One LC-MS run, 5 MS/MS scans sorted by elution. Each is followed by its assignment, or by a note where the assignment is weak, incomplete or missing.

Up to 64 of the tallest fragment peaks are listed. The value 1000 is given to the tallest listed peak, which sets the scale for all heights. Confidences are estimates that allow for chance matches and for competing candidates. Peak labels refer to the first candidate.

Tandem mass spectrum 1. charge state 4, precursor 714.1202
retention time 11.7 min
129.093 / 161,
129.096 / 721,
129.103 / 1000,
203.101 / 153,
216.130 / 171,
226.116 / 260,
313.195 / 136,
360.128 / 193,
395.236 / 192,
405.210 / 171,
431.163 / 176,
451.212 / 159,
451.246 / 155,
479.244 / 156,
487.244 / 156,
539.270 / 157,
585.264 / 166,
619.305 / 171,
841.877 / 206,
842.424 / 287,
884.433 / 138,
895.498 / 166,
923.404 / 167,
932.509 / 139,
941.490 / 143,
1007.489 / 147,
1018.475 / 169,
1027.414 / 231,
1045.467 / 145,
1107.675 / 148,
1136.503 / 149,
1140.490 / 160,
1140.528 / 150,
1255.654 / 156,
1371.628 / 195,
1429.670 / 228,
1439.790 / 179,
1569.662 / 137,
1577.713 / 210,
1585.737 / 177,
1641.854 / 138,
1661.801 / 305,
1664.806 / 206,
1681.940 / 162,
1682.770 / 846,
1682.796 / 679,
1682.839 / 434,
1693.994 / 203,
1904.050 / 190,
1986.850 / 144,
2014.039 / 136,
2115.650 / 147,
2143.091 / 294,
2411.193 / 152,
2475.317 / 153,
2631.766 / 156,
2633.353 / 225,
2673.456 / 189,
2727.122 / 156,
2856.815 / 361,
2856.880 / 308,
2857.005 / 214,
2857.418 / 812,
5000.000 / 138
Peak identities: none made
Proposed sequence: unidentified

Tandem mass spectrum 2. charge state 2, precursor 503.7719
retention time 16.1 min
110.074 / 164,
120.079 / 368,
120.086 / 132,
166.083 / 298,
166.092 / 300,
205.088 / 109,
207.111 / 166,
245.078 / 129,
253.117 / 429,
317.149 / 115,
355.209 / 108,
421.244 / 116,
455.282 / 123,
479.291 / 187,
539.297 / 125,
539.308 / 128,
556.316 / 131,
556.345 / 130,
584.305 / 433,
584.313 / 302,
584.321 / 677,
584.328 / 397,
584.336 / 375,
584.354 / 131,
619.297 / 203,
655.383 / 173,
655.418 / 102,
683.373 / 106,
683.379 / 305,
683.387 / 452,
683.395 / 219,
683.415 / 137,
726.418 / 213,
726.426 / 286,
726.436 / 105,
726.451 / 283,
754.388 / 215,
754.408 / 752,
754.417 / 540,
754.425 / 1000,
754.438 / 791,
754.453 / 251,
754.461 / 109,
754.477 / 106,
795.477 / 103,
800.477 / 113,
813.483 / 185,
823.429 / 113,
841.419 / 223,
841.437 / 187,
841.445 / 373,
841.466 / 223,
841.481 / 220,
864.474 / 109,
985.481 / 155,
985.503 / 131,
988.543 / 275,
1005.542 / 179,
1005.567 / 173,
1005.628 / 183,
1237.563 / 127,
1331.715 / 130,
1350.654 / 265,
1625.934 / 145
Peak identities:
y1 +F 166.083
y2 +S 253.117
b4 455.282
b5 +E 584.313
b6 +V 683.387
b7 +A 754.417
b8 +S 841.445
b8(2+) 421.244
b8-18 823.429
a5 556.316
a6 655.383
a7 726.426
immonium F 120.079
Proposed sequence: RQLGEVASF
ID confidence: highly likely
Calculated mass: 1005.5243 Da
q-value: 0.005
Taxon: Homo sapiens

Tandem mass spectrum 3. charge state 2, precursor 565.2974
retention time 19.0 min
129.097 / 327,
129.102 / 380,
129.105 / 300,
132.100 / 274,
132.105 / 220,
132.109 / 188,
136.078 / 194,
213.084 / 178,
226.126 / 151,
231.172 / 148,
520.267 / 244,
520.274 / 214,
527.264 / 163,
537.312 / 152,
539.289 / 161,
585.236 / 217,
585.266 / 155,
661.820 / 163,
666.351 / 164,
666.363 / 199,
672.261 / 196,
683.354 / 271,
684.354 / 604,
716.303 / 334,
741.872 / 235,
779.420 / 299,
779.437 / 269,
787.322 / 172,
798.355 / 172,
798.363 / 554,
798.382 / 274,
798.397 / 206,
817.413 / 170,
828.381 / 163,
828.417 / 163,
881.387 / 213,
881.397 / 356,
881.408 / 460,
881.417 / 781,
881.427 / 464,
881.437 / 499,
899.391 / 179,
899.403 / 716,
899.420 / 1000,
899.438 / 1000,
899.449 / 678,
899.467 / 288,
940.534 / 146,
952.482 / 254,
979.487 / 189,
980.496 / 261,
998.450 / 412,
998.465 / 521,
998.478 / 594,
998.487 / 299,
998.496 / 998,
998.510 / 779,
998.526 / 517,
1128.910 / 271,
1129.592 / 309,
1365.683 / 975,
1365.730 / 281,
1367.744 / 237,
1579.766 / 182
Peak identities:
y1 +I 132.100
y2 +V 231.172
b4 520.274
b5 +Y 683.354
b6 +D 798.363
b7 +T 899.420
b8 +V 998.487
b7-18 881.408
b8-18 980.496
p 1129.592
immonium Y 136.078
Proposed sequence: KVYEYDTVI
ID confidence: highly likely
Calculated mass: 1128.5703 Da
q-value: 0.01
Taxon: Homo sapiens

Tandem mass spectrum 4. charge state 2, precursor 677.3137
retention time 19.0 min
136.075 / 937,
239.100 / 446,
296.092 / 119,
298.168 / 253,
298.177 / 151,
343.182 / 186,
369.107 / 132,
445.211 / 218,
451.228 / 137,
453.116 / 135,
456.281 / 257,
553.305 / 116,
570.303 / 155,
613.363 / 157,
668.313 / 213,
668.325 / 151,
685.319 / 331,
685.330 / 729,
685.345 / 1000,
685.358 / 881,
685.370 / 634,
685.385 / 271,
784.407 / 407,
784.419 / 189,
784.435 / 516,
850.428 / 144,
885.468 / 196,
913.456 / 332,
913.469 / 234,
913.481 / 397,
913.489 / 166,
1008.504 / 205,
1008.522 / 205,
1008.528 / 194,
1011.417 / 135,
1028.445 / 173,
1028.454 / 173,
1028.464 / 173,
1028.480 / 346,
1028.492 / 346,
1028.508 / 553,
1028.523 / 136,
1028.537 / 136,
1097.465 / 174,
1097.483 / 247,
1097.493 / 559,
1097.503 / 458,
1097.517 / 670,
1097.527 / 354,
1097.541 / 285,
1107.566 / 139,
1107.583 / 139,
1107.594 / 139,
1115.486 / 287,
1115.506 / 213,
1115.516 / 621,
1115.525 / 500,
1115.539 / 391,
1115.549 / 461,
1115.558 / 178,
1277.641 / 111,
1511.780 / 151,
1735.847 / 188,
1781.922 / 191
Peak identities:
y2 +YG 239.100
y9 1011.417
b2 +RW 343.182
b3 +I 456.281
b4 +N 570.303
b5 +D 685.345
b6 +V 784.407
b7 +E 913.456
b8 +D 1028.480
b9 +S 1115.516
b4-17 553.305
b9-18 1097.503
a7 885.468
p-18(2+) 668.313
immonium Y 136.075
Proposed sequence: RWINDVEDSYG
ID confidence: almost certain
Calculated mass: 1352.5997 Da
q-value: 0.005
Taxon: Homo sapiens

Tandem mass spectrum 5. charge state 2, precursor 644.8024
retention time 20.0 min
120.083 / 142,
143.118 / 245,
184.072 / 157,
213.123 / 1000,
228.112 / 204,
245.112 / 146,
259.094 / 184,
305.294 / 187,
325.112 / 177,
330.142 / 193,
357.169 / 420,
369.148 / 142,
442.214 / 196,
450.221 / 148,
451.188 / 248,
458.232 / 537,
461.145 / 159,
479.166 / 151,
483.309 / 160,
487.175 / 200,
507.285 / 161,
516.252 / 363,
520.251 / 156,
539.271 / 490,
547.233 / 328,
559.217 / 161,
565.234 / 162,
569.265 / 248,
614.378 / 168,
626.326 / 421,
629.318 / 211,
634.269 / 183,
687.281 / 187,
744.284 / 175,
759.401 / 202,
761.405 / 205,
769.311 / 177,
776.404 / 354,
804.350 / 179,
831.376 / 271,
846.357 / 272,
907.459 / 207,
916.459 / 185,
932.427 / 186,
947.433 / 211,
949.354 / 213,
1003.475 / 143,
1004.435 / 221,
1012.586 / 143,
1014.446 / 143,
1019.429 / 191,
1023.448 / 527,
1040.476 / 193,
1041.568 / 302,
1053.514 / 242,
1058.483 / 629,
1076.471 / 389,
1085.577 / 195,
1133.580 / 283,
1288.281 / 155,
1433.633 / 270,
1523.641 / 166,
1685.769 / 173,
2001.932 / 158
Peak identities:
y2 +PP 213.123
y4 +SG 357.169
y5 +T 458.232
y8 +SDW 846.357
y9 +T 947.433
y10 +G 1004.435
b8 831.376
b9 +T 932.427
b10 +S 1019.429
b11 +G 1076.471
b11-18 1058.483
a2 143.118
Proposed sequence: GINGTSDWTSGPP
ID confidence: highly likely
Calculated mass: 1287.5731 Da
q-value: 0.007
Taxon: Homo sapiens

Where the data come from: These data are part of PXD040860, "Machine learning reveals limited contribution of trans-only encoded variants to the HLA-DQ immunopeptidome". Source organism: Homo sapiens. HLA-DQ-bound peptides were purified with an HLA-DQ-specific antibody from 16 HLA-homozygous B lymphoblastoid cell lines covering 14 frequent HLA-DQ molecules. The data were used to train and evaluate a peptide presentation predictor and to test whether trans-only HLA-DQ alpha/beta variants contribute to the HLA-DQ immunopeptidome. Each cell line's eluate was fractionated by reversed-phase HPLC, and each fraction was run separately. Recorded for this sample: run type: fraction series; strain: IHW09063; material: HLA-homozygous B lymphoblastoid cells; medium: RPMI with 15% fetal bovine serum and sodium pyruvate; extract: HLA-DQ-bound peptides (SPVL3 antibody affinity eluate); fraction: RP-HPLC fraction 20. The peptides were analyzed without enzymatic digestion. Tandem mass spectra were obtained on TripleTOF 5600.